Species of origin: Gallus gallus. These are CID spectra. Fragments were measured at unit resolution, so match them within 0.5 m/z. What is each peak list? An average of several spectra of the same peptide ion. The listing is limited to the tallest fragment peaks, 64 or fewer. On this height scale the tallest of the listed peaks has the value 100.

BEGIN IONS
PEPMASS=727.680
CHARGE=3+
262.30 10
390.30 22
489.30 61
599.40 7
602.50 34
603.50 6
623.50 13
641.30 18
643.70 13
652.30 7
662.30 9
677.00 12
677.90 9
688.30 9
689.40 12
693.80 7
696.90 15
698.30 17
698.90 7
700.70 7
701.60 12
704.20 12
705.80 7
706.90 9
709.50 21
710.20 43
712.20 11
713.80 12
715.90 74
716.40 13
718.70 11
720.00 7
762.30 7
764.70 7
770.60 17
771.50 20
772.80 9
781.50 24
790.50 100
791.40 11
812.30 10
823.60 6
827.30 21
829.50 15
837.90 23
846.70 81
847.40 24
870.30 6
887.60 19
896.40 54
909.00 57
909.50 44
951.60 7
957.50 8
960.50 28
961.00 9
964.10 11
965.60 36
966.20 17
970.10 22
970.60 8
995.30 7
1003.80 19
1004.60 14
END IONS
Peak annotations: 262.30 is y2, 390.30 is y3, 489.30 is y4, 602.50 is y5, 829.50 is y7, 957.50 is y9, 710.20 is y13 2+, 762.30 is b7, 909.50 is b8, 677.00 is b13 2+, 790.50 is b15 2+, 846.70 is b16 2+, 896.40 is b17 2+, 960.50 is b18 2+, 599.40 is y11-H2O 2+, 781.50 is b15-H2O 2+, 887.60 is b17-H2O 2+, 951.60 is b18-H2O 2+, 995.30 is b19-H2O 2+, 641.30 is b12 2+ or b6-H2O, 603.50 is y5 isotope
Possible peptides:
1. QSDINTCFGEEGANLIVQSR (confidence 99%)
Modified residues: none; Molecular formula: C90H145N27O34S; Bonds covered: 8 of 19; Organism: Gallus gallus; Stretches of unproven order: Q1-C7, G9-E11, G12-A13, N14-L15, S19-R20